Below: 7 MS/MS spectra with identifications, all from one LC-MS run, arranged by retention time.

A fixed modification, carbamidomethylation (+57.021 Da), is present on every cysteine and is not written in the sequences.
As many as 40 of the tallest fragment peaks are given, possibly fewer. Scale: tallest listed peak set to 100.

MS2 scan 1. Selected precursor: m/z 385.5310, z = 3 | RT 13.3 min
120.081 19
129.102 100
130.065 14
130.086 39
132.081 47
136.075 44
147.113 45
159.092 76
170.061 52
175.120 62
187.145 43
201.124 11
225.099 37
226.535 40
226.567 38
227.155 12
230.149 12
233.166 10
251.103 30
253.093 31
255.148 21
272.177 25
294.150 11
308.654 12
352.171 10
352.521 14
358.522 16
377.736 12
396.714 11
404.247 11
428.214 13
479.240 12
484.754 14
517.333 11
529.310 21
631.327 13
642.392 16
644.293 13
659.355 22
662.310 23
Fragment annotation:
mz,ion
147.113,y1 +K
294.150,y2 +M(+15.99)
631.327,y5 +HSL
428.214,y7^2 +SH
484.754,y8^2 +I
129.102,y1-H2O
130.086,y1-NH3
272.177,a2
159.092,immonium W
Peptide: WISHHSLM(+15.99)K (99%)
Protein: NADP-dependent oxidoreductase domain-containing protein (FOMPIDRAFT_1124669, S8FCD8)

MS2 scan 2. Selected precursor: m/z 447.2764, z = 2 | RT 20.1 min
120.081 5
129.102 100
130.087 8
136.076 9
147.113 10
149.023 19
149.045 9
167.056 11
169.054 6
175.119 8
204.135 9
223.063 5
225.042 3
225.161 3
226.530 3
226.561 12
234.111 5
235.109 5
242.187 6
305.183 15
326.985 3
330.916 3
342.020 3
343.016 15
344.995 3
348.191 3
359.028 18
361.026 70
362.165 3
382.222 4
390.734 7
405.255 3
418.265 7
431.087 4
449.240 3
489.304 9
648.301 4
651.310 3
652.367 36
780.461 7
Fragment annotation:
mz,ion
147.113,y1 +K
204.135,y2 +G
305.183,y3 +T
418.265,y4 +L
489.304,y5 +A
652.367,y6 +Y
780.461,y7 +K
390.734,y7^2
242.187,b2 +LK
405.255,b3 +Y
129.102,y1-H2O
130.087,y1-NH3
382.222,y7-NH3^2
225.161,b2-NH3
348.191,int. YAL
449.240,int. YALT
136.076,immonium Y
Peptide: LKYALTGK (99%)

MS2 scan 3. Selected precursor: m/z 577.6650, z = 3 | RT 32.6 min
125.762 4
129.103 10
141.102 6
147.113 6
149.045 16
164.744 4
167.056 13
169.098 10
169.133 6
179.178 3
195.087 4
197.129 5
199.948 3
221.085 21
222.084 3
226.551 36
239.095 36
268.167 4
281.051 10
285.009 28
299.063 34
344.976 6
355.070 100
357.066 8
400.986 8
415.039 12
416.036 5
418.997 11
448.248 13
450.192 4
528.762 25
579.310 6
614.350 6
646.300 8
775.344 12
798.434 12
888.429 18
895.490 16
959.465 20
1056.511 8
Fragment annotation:
mz,ion
147.113,y1 +K
614.350,y6
798.434,y8 +PS
895.490,y9 +P
448.248,y9^2
195.087,b2 +GH
129.103,y1-H2O
Peptide: GHKVVTITPPSPAEGLK (90%)
Protein: amidase (FOMPIDRAFT_1135903, S8F3P8)
Looks chimeric with: VPAIENEPMR/2 at m/z 578.30, with b2 197.129, b3 268.167, y5 646.300, y6 775.344, y7 888.429, y8 959.465, y9 1056.511

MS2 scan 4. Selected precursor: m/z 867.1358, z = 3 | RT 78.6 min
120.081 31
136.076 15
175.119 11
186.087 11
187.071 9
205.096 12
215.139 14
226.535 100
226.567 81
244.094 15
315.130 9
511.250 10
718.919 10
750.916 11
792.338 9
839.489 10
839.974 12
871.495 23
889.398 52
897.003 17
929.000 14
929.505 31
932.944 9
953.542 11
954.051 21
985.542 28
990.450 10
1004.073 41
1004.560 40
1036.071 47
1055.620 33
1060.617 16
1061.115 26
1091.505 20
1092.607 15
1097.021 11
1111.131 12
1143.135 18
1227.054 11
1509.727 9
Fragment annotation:
mz,ion
175.119,y1 +R
1055.620,y10
750.916,y14^2
871.495,y16^2 +QL
929.000,y17^2 +D
985.542,y18^2 +L
1036.071,y19^2 +T
1092.607,y20^2 +L
1143.135,y21^2 +T
186.087,b3 +AGG
315.130,b4 +E
718.919,y14-CH4SO^2
839.489,y16-CH4SO^2
897.003,y17-CH4SO^2
953.542,y18-CH4SO^2
1004.073,y19-CH4SO^2
1060.617,y20-CH4SO^2
1111.131,y21-CH4SO^2
511.250,b6-H2O
244.094,int. GGE
929.505,y17^2 isotope
954.051,y18-CH4SO^2 isotope
1061.115,y20-CH4SO^2 isotope
Peptide: AGGETLTLDQLAM(+15.99)RAPTGANTILLR (90%)
Protein: Large ribosomal subunit protein uL15/eL18 domain-containing protein (FOMPIDRAFT_1022488, S8FY46)

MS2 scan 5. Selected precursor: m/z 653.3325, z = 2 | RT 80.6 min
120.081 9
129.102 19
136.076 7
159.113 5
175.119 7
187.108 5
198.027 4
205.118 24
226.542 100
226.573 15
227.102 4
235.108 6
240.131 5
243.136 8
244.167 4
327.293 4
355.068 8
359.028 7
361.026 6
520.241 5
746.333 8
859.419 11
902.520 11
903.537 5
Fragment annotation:
mz,ion
205.118,y2 +SV
520.241,b4
746.333,b6 +PE
859.419,b7 +I
187.108,y2-H2O
235.108,a2
120.081,immonium F
Peptide: DFKEPEILESV (90%)

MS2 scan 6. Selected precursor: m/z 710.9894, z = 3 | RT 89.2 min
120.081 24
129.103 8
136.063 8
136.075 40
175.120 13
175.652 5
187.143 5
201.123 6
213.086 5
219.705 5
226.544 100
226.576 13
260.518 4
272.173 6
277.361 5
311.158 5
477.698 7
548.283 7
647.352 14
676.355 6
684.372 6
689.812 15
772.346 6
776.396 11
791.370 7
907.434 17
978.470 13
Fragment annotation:
mz,ion
175.120,y1 +R
548.283,y4 +EMI
647.352,y5 +V
776.396,y6 +E
907.434,y7 +M
978.470,y8 +A
772.346,b7
136.075,immonium Y
Peptide: QNLEETGMSYAMEVEMIR (90%)

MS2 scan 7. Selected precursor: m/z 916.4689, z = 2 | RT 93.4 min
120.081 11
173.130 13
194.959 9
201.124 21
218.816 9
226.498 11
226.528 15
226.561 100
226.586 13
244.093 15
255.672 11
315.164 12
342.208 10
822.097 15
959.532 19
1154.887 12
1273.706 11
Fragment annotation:
mz,ion
959.532,y9
1273.706,y12 +SNI
201.124,b2 +SL
315.164,b3 +N
173.130,a2
Peptide: SLNEDSNIDEVVASLVK (90%)
Protein: J domain-containing protein (FOMPIDRAFT_1163660, S8E3M0)

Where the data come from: Species of origin: Fomitopsis pinicola. Proteolytic enzyme: trypsin. MS/MS acquired on Orbitrap Exploris 480.